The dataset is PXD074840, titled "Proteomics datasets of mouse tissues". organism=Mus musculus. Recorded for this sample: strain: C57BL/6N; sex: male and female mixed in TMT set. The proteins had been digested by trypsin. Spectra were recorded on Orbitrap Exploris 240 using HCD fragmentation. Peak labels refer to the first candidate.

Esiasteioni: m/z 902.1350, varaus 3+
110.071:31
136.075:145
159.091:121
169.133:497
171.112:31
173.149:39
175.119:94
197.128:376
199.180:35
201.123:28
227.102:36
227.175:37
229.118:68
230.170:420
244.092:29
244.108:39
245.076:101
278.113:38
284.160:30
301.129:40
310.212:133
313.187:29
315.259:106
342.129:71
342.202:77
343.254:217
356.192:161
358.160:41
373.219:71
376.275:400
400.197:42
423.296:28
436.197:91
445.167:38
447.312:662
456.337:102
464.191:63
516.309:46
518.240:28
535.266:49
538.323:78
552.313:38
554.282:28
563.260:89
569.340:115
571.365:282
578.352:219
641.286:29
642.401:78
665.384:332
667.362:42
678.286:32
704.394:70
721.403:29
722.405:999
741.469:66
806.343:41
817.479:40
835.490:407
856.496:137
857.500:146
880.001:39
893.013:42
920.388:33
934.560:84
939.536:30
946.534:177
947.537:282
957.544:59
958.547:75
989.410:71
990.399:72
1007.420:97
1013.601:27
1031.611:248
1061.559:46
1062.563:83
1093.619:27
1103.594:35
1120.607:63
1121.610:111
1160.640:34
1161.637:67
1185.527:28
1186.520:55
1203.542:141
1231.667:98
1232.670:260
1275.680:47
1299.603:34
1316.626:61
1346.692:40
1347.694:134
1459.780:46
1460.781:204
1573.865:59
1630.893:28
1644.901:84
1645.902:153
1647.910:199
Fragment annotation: imm(Y) (136.075), imm(W) (159.091), internal PV-CO (169.133), internal LG (171.112), internal PV (197.128), internal LL-CO (199.180), internal LD-CO (201.123), internal EP (227.102), internal LL (227.175), internal LD (229.118), tag ion (230.170), internal DQ (244.092), internal GW (244.108), internal DE (245.076), b3 (278.113), internal SPV (284.160), internal GGW (301.129), internal PVL (310.212), internal DEP (342.129), internal LLD (342.202), internal LDE (358.160), y1 (376.275), internal GGWV (400.197), internal PVLL (423.296), a4 (436.197), internal DQNS (445.167), y2 (447.312), b4 (464.191), y8++ (516.309), a5 (535.266), internal PVLLD (538.323), b5 (563.260), y3 (578.352), y4 (665.384), internal PVLLDE (667.362), b6 (678.286), y5-H2O (704.394), y5 (722.405), b7 (806.343), y6-H2O (817.479), y6 (835.490), b8 (920.388), y7 (934.560), b9-H2O (989.410), b9-NH3 (990.399), b9 (1007.420), y8-H2O (1013.601), y8 (1031.611), y18-H2O++ (1062.563), b11-H2O (1185.527), b11-NH3 (1186.520), b11 (1203.542), y10 (1275.680), b12-NH3 (1299.603), b12 (1316.626)
Assignment: YGGWVDQNSPVLLDEPVLGSMAK[TMT6plex]
Match confidence: 0.99
Precursor mass error: +1.9 ppm; Explained intensity: 63%; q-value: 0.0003; Source protein: Aldo-keto reductase family 1 member C21 (Akr1c21, Q91WR5); Protein positions: 224-246; Observed mass: 2703.383 Da